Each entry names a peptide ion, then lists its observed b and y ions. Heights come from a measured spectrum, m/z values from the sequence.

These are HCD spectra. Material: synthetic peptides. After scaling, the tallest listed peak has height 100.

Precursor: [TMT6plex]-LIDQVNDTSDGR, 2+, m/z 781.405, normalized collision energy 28
175.1190 : 7 [y1], 232.1404 : 100 [y2],
343.2543 : 30 [b1], 347.1674 : 3 [y3],
434.1994 : 2 [y4], 456.3383 : 20 [b2],
535.2471 : 53 [y5], 571.3653 : 63 [b3],
650.2740 : 3 [y6], 699.4238 : 12 [b4],
764.3170 : 5 [y7], 798.4922 : 14 [b5],
863.3854 : 4 [y8], 912.5352 : 6 [b6],
991.4439 : 30 [y9], 1027.5621 : 33 [b7],
1106.4708 : 13 [y10], 1128.6099 : 2 [b8],
1219.5549 : 12 [y11], 1330.6688 : 28 [b10],
1387.6903 : 4 [b11]

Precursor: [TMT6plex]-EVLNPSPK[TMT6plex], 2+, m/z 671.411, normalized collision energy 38
359.2128 : 68 [b1], 376.2757 : 34 [y1],
458.2812 : 62 [b2], 473.3285 : 100 [y2],
560.3605 : 13 [y3], 571.3653 : 50 [b3],
685.4082 : 61 [b4], 771.4562 : 31 [y5],
869.4930 : 18 [b6], 884.5403 : 17 [y6],
983.6087 : 12 [y7]

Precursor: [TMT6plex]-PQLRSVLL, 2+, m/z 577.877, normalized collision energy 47
132.1019 : 14 [y1], 245.1860 : 15 [y2],
344.2544 : 43 [y3], 362.7370 : 19 [b4^2+],
406.2530 : 100 [b5^2+], 455.7872 : 14 [b6^2+],
512.3292 : 1 [b7^2+], 724.4667 : 9 [b4],
811.4988 : 36 [b5], 910.5671 : 7 [b6]

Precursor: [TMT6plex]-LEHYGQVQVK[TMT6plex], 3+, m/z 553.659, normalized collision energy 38
302.2050 : 1 [y3^2+], 305.1815 : 65 [b3^2+],
343.2543 : 12 [b1], 376.2757 : 100 [y1],
386.7132 : 26 [b4^2+], 415.2239 : 69 [b5^2+],
472.2969 : 83 [b2], 475.3441 : 85 [y2],
479.2532 : 97 [b6^2+], 528.7874 : 15 [b7^2+],
592.8167 : 6 [b8^2+], 594.3403 : 1 [y8^2+],
603.4027 : 68 [y3], 609.3558 : 95 [b3],
702.4711 : 26 [y4], 772.4191 : 9 [b4],
829.4406 : 16 [b5], 887.5512 : 9 [y6],
957.4991 : 8 [b6], 1050.6145 : 1 [y7],
1056.5675 : 2 [b7]

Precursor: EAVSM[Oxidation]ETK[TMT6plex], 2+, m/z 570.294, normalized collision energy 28
201.0870 : 60 [b2], 300.1554 : 15 [b3],
376.2757 : 42 [y1], 377.2043 : 23 [y4^2+],
387.1874 : 5 [b4], 420.7204 : 47 [y5^2+],
470.2546 : 20 [y6^2+], 477.3234 : 81 [y2],
606.3660 : 100 [y3], 663.2654 : 3 [b6],
753.4014 : 29 [y4], 840.4334 : 76 [y5],
939.5018 : 6 [y6]

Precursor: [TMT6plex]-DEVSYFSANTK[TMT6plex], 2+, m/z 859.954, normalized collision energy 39
345.1971 : 67 [b1], 376.2757 : 41 [y1],
474.2397 : 100 [b2], 477.3234 : 28 [y2],
573.3082 : 44 [b3], 591.3663 : 24 [y3],
660.3402 : 47 [b4], 662.4034 : 15 [y4],
749.4355 : 24 [y5], 823.4035 : 29 [b5],
896.5039 : 16 [y6], 970.4719 : 15 [b6],
1057.5039 : 10 [b7], 1059.5673 : 7 [y7],
1146.5992 : 12 [y8], 1242.5840 : 5 [b9],
1245.6677 : 3 [y9], 1343.6317 : 2 [b10],
1374.7102 : 3 [y10]

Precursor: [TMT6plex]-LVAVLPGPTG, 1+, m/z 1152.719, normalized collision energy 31
274.1397 : 6 [y3], 331.1612 : 3 [y4],
343.2543 : 13 [b1], 428.2140 : 21 [y5],
442.3227 : 19 [b2], 513.3598 : 53 [b3],
541.2980 : 8 [y6], 612.4282 : 100 [b4],
725.5123 : 72 [b5], 879.5865 : 3 [b7]

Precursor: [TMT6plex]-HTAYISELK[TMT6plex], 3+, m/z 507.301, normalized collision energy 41
184.1182 : 6 [b1^2+], 234.6420 : 25 [b2^2+],
270.1606 : 19 [b3^2+], 351.6923 : 6 [b4^2+],
367.2291 : 36 [b1], 376.2757 : 84 [y1],
451.7503 : 1 [b6^2+], 468.2768 : 39 [b2],
489.3598 : 60 [y2], 539.3139 : 100 [b3],
618.4024 : 19 [y3], 702.3773 : 51 [b4],
705.4344 : 55 [y4], 815.4613 : 4 [b5],
818.5185 : 5 [y5], 902.4933 : 2 [b6],
981.5818 : 1 [y6]

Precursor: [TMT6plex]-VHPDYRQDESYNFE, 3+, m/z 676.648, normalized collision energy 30
148.0604 : 23 [y1], 233.6524 : 3 [b2^2+],
295.1288 : 40 [y2], 329.2386 : 13 [b1],
339.6923 : 5 [b4^2+], 409.1718 : 2 [y3],
466.2975 : 26 [b2], 499.2745 : 3 [b6^2+],
563.3038 : 2 [b7^2+], 620.8173 : 16 [b8^2+],
678.3773 : 18 [b4], 685.3386 : 16 [b9^2+],
728.8546 : 34 [b10^2+], 810.3862 : 36 [b11^2+],
867.4077 : 100 [b12^2+], 940.9419 : 7 [b13^2+]

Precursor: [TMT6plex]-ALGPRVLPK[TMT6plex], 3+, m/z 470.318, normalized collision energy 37
237.1679 : 16 [y2^2+], 301.2073 : 13 [b1],
362.7370 : 35 [b5^2+], 376.2757 : 21 [y1],
412.2712 : 5 [b6^2+], 414.2914 : 19 [b2],
468.8132 : 8 [b7^2+], 469.8211 : 2 [y6^2+],
471.3128 : 30 [b3], 473.3285 : 100 [y2],
498.3318 : 4 [y7^2+], 517.3396 : 2 [b8^2+],
554.8738 : 10 [y8^2+], 586.4125 : 14 [y3],
685.4810 : 6 [y4], 936.6192 : 2 [b7]

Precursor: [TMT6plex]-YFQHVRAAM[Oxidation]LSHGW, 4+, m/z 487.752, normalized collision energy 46
205.0972 : 31 [y1], 262.1186 : 18 [y2],
354.2012 : 8 [b6^3+], 377.8802 : 6 [b7^3+],
393.2336 : 100 [b1], 399.1775 : 16 [y3],
401.5592 : 12 [b8^3+], 403.2133 : 19 [b4^2+],
452.7476 : 6 [b5^2+], 486.2096 : 3 [y4],
530.7981 : 13 [b6^2+], 540.3019 : 47 [b2],
566.3167 : 13 [b7^2+], 601.8352 : 34 [b8^2+],
668.3605 : 43 [b3], 675.3529 : 11 [b9^2+],
805.4194 : 7 [b4]